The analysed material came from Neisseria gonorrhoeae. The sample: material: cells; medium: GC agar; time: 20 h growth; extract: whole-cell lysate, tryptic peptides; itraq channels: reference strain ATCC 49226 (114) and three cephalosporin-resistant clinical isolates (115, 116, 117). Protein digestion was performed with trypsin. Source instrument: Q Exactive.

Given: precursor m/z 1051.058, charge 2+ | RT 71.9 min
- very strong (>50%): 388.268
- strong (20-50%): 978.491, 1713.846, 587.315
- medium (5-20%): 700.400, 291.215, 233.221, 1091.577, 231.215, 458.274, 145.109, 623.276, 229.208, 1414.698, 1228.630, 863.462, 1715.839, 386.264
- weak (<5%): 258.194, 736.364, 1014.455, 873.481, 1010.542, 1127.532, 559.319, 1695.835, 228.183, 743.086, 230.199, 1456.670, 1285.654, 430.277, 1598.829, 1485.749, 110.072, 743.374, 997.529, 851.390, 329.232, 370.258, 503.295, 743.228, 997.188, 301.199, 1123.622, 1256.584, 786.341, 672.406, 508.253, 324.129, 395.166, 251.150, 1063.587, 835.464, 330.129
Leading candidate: [iTRAQ4plex]-IAEELYDLHGEAIDPK[iTRAQ4plex] (confidence 99%)
Modifications: an iTRAQ 4-plex tag on the N-terminus and an iTRAQ 4-plex tag on K16
Molecular formula: C89[13C]6H149N21[15N]2O30
Calculated monoisotopic mass: 2100.0983 Da
Bonds covered: 15 of 15
Residues whose order the peaks leave open: none
Annotation: y1 +K[iTRAQ4plex] (291.215), y2 +P (388.268), y3 +D (503.295), y7 (873.481), y8 +H (1010.542), y9 +L (1123.622), b1 +[iTRAQ4plex]-I (258.194), b2 +A (329.232), b3 +E (458.274), b4 +E (587.315), b5 +L (700.400), b6 +Y (863.462), b7 +D (978.491), b8 +L (1091.577), b9 +H (1228.630), b10 +G (1285.654), b11 +E (1414.698), b12^2+ +A (743.374), b13 +I (1598.829), b14 +D (1713.846), y2-H2O (370.258), b14-H2O (1695.835), a1 (230.199), a3 (430.277), a4 (559.319), a5 (672.406), a6 (835.464), LH internal (251.150), HGE internal (324.129), AEE internal (330.129), HGEA internal (395.166), imm(H) (110.072), intact tag (145.109)